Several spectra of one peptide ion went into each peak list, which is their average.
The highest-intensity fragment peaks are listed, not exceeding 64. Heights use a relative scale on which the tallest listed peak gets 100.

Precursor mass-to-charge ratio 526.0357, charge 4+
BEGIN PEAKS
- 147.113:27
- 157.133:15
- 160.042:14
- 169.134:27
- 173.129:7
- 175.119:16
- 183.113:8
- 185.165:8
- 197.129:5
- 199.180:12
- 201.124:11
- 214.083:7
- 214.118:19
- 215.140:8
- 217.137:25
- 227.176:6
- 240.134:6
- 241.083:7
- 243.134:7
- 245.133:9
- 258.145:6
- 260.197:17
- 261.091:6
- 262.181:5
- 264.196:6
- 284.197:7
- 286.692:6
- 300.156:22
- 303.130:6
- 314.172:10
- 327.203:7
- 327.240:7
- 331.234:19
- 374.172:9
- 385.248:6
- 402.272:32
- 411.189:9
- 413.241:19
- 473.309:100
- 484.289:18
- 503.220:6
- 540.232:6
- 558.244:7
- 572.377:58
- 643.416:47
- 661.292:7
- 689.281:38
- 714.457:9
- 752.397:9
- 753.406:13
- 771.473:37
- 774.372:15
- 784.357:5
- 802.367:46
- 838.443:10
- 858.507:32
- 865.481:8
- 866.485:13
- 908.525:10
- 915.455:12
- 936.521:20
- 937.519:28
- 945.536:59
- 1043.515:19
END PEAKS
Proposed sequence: LMEEEGILAGISSGAAVAAALK
Assignment confidence: confident
Could also be: nothing close
Molecular formula: C91H157N23O31S
Monoisotopic mass: 2100.1137 Da
Bond coverage: 18 of 21
Protein match: Cysteine synthase A (cysK, P0ABK5)
Location: 262-283
Organism: Escherichia coli
Ions assigned: 473.309 y5; 945.536 y11; 572.377 y6; 643.416 y7; 802.367 b7; 689.281 b6; 771.473 y9; 402.272 y4; 858.507 y10; 147.113 y1; 217.137 a2; 300.156 int EGI; 331.234 y3; 214.118 int AAA; 1043.515 b10; 413.241 int EGIL; 260.197 y2; 774.372 a7; 199.180 int IL-CO; 915.455 b8; 201.124 int IS; 374.172 b3; 714.457 y8; 245.133 b2; 183.113 int IS-H2O; 327.203 int AAAL; 173.129 int IS-CO; 284.197 int GIL; 661.292 a6; 240.134 int GIS-H2O; 303.130 int SSGA; 385.248 y4-NH3; 261.091 int ME; 503.220 b4; 258.145 int GIS; 286.692 y6++; 227.176 int IL; 784.357 b7-H2O

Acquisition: The biological source of the sample is Escherichia coli. Precursor fragmentation: HCD.